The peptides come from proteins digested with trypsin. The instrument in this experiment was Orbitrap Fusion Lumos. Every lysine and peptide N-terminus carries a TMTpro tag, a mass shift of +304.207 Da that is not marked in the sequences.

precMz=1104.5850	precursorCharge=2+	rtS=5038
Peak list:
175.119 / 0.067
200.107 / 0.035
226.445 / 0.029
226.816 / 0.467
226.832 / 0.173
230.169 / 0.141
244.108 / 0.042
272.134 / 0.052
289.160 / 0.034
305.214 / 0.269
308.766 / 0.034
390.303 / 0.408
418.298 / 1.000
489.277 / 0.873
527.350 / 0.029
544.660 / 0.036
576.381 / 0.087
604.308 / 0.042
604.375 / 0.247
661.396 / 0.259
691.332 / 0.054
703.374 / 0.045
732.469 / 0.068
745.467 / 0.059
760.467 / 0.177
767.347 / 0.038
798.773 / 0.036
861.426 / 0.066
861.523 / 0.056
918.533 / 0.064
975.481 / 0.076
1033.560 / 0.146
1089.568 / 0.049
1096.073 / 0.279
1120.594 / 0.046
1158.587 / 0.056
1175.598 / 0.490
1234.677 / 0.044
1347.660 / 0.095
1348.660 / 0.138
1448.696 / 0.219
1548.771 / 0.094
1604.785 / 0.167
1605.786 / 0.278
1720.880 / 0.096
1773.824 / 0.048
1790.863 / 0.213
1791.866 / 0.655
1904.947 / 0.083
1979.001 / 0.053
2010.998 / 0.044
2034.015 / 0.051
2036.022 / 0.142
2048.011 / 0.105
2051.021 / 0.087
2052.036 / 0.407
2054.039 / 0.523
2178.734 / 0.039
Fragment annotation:
y_1 +R	175.12
y_2 +N	289.16
y_4 +SL	489.28
y_5 +D	604.31
y_6 +S	691.33
y_9 +NGL	975.48
y_11 +SL	1175.60
y_13 +GD	1347.66
y_14 +T	1448.70
y_16 +GV	1604.79
y_17 +W	1790.86
b_1 +I	418.30
b_2 +W	604.38
b_3 +G	661.40
b_4 +V	760.47
b_6 +TG	918.53
b_7 +D	1033.56
b_8 +S	1120.59
y_2-17	272.13
y_17-17	1773.82
a_1	390.30
a_2	576.38
a_4	732.47
precursor-17^2	1096.07
int(WG)	244.11
whole tag	305.21
y_13 M+1	1348.66
y_16 M+1	1605.79
Top hit: IWGVTGDSLNGLSDSLNR (99%)
Mods: only the fixed ones | Calculated mass: 2207.1507 Da | Mass error: +2.1 ppm | Backbone bonds with an ion: 14 of 17 | Residues the ladder does not order: N10-L12, S15-L16